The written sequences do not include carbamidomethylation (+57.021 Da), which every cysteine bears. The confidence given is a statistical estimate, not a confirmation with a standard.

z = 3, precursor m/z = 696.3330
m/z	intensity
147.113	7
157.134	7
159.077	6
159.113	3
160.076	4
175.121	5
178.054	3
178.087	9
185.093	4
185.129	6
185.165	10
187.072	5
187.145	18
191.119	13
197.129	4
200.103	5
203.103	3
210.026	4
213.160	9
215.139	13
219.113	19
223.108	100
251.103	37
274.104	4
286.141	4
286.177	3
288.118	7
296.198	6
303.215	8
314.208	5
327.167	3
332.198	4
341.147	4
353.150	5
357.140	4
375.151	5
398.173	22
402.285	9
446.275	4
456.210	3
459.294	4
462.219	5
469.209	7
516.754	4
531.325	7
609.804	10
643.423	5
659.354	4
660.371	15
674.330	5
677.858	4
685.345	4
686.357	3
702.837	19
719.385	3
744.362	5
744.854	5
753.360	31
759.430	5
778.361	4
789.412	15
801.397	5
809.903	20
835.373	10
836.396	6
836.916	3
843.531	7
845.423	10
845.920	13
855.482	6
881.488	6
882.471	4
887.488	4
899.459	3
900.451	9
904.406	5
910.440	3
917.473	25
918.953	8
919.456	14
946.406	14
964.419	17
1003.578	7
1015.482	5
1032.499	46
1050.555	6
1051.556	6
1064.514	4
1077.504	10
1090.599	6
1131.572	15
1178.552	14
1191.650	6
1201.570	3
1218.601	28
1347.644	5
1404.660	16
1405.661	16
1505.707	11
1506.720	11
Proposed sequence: SYFALTGESVDQEEEVRK
ID confidence: high
Runners-up: none
Elemental formula: C90H139N23O34 | Bonds covered: 16 of 17 | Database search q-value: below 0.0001 | Protein's organism: Gibberella zeae | Neutral mass: 2085.977 Da
Identified fragments:
m/z 147.11: y1
m/z 157.13: internal-AL-CO
m/z 159.08: internal-TG
m/z 185.13: internal-AL
m/z 187.07: internal-GE
m/z 187.15: internal-LT-CO
m/z 191.12: internal-FA-CO
m/z 197.13: internal-LT-H2O
m/z 215.14: internal-LT
m/z 219.11: internal-FA
m/z 223.11: a2
m/z 251.10: b2
m/z 274.10: internal-GES
m/z 286.18: internal-ALT
m/z 288.12: internal-TGE
m/z 303.22: y2
m/z 332.20: internal-FAL
m/z 375.15: internal-TGES
m/z 398.17: b3
m/z 402.29: y3
m/z 469.21: b4
m/z 516.75: y8²⁺
m/z 531.33: y4
m/z 609.80: y10²⁺
m/z 660.37: y5
m/z 674.33: y11²⁺
m/z 702.84: y12²⁺
m/z 744.36: y13-H2O²⁺
m/z 744.85: y13-NH3²⁺
m/z 753.36: y13²⁺
m/z 789.41: y6
m/z 801.40: y14-NH3²⁺
m/z 809.90: y14²⁺
m/z 836.92: y15-NH3²⁺
m/z 845.42: y15²⁺
m/z 845.92: y15²⁺ M+1
m/z 899.46: y7-H2O
m/z 900.45: y7-NH3
m/z 910.44: y16-NH3²⁺
m/z 917.47: y7
m/z 918.95: y16²⁺
m/z 919.46: y16²⁺ M+1
m/z 1015.48: y8-NH3
m/z 1032.50: y8
m/z 1131.57: y9
m/z 1201.57: y10-NH3
m/z 1218.60: y10
m/z 1347.64: y11
m/z 1404.66: y12
m/z 1405.66: y12 M+1
m/z 1505.71: y13
m/z 1506.72: y13 M+1

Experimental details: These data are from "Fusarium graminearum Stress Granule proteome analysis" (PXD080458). Sample organism: Fusarium graminearum. Experimental condition: extract: stress granule-enriched fraction. The protease used was trypsin. Note that the instrument was Q Exactive.